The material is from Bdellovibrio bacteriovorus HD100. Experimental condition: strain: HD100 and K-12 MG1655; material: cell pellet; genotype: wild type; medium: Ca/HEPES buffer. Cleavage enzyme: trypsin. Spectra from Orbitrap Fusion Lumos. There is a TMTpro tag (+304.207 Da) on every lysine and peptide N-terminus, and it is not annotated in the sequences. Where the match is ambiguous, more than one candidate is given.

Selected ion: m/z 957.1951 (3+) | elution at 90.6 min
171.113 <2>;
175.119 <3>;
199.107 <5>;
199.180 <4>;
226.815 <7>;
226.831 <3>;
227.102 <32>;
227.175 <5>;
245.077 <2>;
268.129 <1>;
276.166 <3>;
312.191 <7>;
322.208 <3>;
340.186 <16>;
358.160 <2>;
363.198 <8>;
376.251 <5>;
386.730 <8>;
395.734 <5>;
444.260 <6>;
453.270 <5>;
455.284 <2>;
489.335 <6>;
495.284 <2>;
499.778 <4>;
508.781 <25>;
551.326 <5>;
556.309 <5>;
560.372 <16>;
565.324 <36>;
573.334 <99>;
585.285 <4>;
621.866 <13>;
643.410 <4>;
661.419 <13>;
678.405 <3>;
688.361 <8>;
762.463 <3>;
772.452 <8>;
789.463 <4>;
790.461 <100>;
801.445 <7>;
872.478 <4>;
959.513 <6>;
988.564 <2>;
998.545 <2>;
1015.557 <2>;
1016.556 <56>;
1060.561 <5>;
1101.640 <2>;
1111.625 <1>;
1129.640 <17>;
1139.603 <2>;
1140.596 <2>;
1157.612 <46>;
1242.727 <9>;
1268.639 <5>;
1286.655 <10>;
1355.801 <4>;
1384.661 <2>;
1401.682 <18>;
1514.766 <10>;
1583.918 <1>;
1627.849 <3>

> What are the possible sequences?
ALATEPEILLLDEPTSALDPISTR
Estimated confidence: firm, 99%

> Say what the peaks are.
ion	m/z
y1	175.119
y2	276.166
y3	363.198
y5	573.334
y6	688.361
y7	801.445
y8	872.478
y9	959.513
y10	1060.561
y11	1157.612
y12	1286.655
y13	1401.682
y14	1514.766
y15	1627.849
b1	376.251
b2	489.335
b3	560.372
b4	661.419
b5	790.461
b7	1016.556
b8	1129.640
b9	1242.727
b10	1355.801
b12	1583.918
y5-NH3	556.309
y11-H2O	1139.603
y11-NH3	1140.596
y12-H2O	1268.639
y13-NH3	1384.661
b4-H2O	643.410
b5-H2O	772.452
b7-H2O	998.545
b8-H2O	1111.625
a5	762.463
a7	988.564
a8	1101.640
internal-PT-CO	171.113
internal-PT	199.107
internal-IL-CO	199.180
internal-EP	227.102
internal-IL	227.175
internal-DE	245.077
internal-PEI	340.186
internal-LDE	358.160
internal-PEIL	453.270
internal-LLLD	455.284
internal-PTSALD	585.285

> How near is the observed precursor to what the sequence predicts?
The theoretical m/z is 957.1958, which gives an error of -0.8 ppm.